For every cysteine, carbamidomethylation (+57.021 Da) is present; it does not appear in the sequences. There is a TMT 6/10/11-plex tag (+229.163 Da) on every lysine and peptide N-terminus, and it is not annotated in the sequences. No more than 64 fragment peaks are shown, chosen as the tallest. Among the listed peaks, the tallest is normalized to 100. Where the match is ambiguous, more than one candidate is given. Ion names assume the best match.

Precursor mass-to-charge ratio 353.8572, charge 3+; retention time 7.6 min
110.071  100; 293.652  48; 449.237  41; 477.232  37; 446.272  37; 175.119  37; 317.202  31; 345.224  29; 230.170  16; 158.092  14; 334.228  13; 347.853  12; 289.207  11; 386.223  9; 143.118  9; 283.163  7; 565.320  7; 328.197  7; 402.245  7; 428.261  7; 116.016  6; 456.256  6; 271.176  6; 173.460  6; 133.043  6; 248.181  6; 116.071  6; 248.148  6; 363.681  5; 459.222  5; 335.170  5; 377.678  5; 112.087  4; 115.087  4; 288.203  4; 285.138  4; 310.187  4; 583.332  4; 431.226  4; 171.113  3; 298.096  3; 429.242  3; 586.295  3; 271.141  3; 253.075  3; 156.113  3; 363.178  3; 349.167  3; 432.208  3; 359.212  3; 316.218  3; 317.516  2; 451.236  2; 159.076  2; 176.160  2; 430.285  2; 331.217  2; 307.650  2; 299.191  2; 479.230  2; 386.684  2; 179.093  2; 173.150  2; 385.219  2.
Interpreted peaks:
- 175.119: y1 +R
- 288.203: y2 +L
- 345.224: y3 +G
- 446.272: y4 +T
- 583.332: y5 +H
- 317.202: b1 +S
- 477.232: b2 +C
- 307.650: b3^2 +H
- 386.684: b5^2 +TG
- 158.092: y1-17
- 271.176: y2-17
- 328.197: y3-17
- 428.261: y4-18
- 429.242: y4-17
- 565.320: y5-18
- 283.163: y5-18^2
- 363.178: y6-18^2
- 459.222: b2-18
- 349.167: b4-18^2
- 377.678: b5-18^2
- 289.207: a1
- 449.237: a2
- 586.295: a3
- 347.853: p-18^3
- 143.118: internal GL-28
- 159.076: internal TG
- 171.113: internal GL
- 298.096: internal CH
- 110.071: imm H
- 112.087: imm R-17
- 133.043: imm C(cam)
- 230.170: tag ion
Proposed sequence: SCHTGLR 0.99
Modifications: only the fixed ones; Calculated mass: 1058.5494 Da; Matched intensity: 72%; Bond coverage: 6 of 6; Species: Homo sapiens; Observed mass: 1058.550 Da; Residues the ladder does not order: none

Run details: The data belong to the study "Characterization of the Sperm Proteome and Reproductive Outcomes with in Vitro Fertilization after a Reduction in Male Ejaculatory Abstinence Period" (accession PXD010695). In terms of species, the sample is from Homo sapiens. Experimental condition: material: sperm from semen; clinical group: normal. The digest was prepared with trypsin. The instrument in this experiment was Orbitrap Fusion; ions were fragmented by HCD.